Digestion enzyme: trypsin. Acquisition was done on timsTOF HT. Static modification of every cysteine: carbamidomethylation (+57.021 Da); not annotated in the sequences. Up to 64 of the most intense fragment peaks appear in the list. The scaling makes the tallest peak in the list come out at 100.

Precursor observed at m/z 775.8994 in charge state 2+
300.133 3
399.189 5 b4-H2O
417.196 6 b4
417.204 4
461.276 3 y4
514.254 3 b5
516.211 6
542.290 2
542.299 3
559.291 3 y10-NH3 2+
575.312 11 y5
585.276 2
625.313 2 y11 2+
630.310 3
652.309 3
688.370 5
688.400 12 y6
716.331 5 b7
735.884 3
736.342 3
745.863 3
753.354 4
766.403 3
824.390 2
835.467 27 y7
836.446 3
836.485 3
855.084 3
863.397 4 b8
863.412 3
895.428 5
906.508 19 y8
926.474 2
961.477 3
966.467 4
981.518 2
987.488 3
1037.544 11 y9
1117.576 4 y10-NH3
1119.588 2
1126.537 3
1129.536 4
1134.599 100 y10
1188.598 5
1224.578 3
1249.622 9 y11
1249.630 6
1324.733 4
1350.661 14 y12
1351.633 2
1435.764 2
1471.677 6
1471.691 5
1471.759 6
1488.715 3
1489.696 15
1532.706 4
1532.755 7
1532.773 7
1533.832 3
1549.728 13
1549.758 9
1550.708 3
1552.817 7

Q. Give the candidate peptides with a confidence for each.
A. SITDPMAFINTNVK
ID confidence: 99%